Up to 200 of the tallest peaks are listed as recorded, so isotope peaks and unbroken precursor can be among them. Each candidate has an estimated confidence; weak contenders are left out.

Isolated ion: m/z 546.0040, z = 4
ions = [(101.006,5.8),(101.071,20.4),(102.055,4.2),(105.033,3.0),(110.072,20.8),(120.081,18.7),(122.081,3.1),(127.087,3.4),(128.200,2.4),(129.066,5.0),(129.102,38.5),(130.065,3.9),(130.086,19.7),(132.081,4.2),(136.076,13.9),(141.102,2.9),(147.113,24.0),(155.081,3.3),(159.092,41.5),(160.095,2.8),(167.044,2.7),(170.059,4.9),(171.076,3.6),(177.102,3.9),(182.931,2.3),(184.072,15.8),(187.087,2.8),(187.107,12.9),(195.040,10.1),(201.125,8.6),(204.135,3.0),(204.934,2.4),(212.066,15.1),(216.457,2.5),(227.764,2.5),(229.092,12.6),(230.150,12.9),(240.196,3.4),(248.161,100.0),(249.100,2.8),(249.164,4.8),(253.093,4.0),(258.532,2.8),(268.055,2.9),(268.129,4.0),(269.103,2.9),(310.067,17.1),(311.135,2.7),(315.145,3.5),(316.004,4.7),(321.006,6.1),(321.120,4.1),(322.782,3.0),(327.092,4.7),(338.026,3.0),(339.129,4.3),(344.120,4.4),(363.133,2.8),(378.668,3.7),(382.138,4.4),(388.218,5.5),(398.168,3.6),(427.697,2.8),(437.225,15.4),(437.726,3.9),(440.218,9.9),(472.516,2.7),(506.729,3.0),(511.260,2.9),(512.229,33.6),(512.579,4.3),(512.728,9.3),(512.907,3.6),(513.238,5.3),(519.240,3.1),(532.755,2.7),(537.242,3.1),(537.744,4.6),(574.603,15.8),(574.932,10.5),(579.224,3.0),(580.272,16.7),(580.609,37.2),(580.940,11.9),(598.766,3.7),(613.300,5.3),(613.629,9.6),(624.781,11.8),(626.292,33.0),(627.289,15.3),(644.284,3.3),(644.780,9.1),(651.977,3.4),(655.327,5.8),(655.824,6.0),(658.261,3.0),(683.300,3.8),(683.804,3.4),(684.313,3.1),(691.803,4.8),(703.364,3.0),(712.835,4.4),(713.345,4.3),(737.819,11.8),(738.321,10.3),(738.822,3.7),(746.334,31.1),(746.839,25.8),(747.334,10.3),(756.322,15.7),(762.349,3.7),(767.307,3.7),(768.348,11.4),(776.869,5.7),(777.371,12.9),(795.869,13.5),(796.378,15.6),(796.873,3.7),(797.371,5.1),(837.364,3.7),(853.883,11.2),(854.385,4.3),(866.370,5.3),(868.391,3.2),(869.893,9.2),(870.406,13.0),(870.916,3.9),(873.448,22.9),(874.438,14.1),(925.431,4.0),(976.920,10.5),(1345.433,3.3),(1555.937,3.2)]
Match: NNDVWQN[+0.9840]HEAVPGRAEDTK [90%]; NNDVWQ[+0.9840]NHEAVPGRAEDTK [10%]
These differ only in where the modification sits.
PTMs: deamidation on N7
Calculated monoisotopic mass: 2179.9883 Da
Mass error: -0.6 ppm
Matched intensity: 41%
From protein: Golgi integral membrane protein 4 (GOLIM4, O00461)
Position in protein: 285-303
Taxon: Homo sapiens
Measured neutral mass: 2179.987 Da
Peak identities, taking the likeliest candidate:
101.071: Imm-Q
102.055: Imm-E
110.072: Imm-H
129.102: y1-H2O
130.086: y1-NH3
147.113: y1
159.092: Imm-W
160.095: Imm-W iso1
212.066: b2-NH3
229.092: b2
230.150: y2-H2O
248.161: y2
249.164: y2 iso1
327.092: b3-NH3
344.120: b3
382.138: int N[+0.9840]HE
437.225: y8^2
437.726: y8^2 iso1
511.260: int PGRAE
580.272: y15^3
613.300: y16^3
613.629: y16^3 iso1
626.292: int PGRAED
627.289: int PGRAED iso1
655.327: y12^2
655.824: y12^2 iso1
712.835: y13^2
768.348: y14-NH3^2
776.869: y14^2
873.448: y8

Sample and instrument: The sample material stems from Homo sapiens. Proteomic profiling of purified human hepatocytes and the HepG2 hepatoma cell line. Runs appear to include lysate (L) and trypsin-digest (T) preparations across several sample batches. The digesting enzyme was trypsin. Fragmentation method: HCD.